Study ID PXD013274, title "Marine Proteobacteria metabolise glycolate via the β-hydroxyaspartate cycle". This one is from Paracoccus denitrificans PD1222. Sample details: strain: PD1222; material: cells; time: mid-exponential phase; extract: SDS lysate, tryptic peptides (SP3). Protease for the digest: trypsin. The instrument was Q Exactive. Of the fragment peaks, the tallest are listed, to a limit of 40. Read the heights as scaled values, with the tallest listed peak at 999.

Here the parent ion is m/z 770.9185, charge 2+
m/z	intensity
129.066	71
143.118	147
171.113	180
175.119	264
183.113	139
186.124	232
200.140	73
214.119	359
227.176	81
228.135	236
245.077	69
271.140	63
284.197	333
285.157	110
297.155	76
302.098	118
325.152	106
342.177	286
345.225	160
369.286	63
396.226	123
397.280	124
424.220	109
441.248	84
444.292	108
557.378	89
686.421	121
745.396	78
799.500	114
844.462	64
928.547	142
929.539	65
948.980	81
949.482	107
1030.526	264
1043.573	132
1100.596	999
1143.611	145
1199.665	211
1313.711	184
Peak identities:
b(2)+: 129.066
y(1)+: 175.119
internal VN-CO: 186.124
a(3)+: 200.140
internal VN: 214.119
b(3)+: 228.135
internal DE: 245.077
internal NVG: 271.140
internal AVN: 285.157
internal GDE: 302.098
b(4)-NH3+: 325.152
b(4)+: 342.177
y(3)+: 345.225
b(5)-NH3+: 424.220
b(5)+: 441.248
y(4)+: 444.292
y(5)+: 557.378
y(6)+: 686.421
y(7)+: 799.500
y(8)+: 928.547
y(9)+: 1043.573
y(10)+: 1100.596
y(11)+: 1199.665
y(12)+: 1313.711
Best match: GAVNVGDELEIVGIR (0.99)
Mods: none
Intensity explained: 68%
Bonds covered: 12 of 14
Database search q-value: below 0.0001
Protein match: Elongation factor Tu (tuf1, A1B002)
Location: 232-246
Precursor neutral mass: 1539.822 Da
Order taken from the database: G1-A2, G13-I14
Looks chimeric with: AVLLLGEVTNGALNR (2+), giving b(2)+ 171.113, b(3)+ 284.197, b(4)+ 397.280, y(7)+ 745.396, y(8)+ 844.462, y(10)+ 1030.526, y(11)+ 1143.611